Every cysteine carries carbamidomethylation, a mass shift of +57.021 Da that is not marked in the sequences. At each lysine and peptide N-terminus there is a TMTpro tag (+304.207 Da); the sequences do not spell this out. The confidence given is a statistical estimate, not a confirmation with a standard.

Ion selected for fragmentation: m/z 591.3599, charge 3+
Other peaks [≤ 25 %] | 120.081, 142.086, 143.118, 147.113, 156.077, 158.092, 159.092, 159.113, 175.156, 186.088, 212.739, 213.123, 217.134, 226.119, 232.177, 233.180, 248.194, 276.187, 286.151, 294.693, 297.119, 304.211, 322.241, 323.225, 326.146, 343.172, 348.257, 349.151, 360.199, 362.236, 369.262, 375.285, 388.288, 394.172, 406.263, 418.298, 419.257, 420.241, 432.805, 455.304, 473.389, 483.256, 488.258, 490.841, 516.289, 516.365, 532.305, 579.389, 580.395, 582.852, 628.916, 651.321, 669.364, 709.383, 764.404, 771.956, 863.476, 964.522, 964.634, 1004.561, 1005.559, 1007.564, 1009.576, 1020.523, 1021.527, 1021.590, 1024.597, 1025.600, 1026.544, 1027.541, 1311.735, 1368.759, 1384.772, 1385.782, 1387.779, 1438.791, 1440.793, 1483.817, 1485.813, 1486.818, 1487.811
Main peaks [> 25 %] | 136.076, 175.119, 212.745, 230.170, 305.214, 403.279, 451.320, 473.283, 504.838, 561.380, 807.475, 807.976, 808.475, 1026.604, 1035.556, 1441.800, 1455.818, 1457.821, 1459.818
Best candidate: KATVLYQGQR [99%]
Chemical formula: C67[13C]14H136N18[15N]4O21
Calculated monoisotopic mass: 1771.0601 Da
Intensity explained: 21%
Cleavages seen: 8 of 9
From protein: Beta-2-glycoprotein 1 (Apoh, P26644)
Position in protein: 222-231
Protein's organism: Rattus norvegicus
Stretches of unproven order: G8-Q9
Ion assignments: {"immonium Y": 136.076, "y(1)-NH3": 158.092, "y(1)": 175.119, "y(2)-NH3": 286.151, "whole tag": 305.214, "y(3)-NH3": 343.172, "y(3)": 360.199, "b(1)++": 369.262, "b(3)++": 455.304, "y(4)": 488.258, "b(4)++": 504.838, "b(5)++": 561.380, "y(5)": 651.321, "y(6)": 764.404, "y(7)": 863.476, "y(8)": 964.522, "y(9)": 1035.556}

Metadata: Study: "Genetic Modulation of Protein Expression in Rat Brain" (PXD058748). Source organism: Rattus norvegicus. Sample details: material: whole brain. Proteolysis was carried out with trypsin. The fragmentation method was HCD, and the measurements were made on Orbitrap Fusion.